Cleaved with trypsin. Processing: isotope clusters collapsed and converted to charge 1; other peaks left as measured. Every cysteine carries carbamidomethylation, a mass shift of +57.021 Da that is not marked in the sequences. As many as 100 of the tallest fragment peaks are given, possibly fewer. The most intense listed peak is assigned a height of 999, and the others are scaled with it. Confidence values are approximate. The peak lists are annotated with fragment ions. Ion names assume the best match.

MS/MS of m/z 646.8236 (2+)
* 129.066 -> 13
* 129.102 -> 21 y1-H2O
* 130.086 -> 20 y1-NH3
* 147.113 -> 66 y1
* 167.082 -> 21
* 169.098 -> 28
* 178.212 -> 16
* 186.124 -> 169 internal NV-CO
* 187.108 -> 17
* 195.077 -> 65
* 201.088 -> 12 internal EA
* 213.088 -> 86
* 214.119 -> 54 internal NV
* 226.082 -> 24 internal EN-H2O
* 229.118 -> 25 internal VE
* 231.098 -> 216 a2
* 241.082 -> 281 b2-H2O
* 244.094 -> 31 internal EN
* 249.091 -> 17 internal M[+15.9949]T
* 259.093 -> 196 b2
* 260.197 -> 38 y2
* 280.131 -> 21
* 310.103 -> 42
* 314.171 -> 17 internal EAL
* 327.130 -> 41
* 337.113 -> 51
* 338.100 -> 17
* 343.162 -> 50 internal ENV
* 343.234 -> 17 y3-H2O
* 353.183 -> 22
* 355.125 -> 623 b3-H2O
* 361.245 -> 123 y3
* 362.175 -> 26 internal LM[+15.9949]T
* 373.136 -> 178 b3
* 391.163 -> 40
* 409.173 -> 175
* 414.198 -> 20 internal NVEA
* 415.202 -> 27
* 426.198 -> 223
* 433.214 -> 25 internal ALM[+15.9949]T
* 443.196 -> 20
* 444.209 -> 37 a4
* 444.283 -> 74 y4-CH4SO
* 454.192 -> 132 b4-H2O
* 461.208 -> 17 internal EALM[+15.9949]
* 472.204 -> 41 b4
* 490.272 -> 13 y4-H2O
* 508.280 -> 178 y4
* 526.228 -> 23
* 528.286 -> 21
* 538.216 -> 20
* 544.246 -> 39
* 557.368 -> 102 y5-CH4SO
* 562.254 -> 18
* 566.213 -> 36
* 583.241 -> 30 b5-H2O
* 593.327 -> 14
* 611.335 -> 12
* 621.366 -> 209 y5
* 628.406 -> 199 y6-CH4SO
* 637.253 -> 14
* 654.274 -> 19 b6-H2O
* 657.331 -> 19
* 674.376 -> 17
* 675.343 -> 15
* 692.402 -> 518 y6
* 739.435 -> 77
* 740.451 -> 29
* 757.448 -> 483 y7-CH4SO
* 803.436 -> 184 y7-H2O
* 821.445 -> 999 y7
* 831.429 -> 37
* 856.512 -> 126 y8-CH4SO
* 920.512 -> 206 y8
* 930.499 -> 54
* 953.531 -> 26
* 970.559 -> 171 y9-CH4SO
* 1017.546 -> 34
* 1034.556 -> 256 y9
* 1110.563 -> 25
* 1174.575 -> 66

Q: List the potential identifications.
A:
* EENVEALM[+15.9949]TLK | high, 99%

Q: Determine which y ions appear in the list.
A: y1, y2, y3, y4, y5, y6, y7, y8 and y9.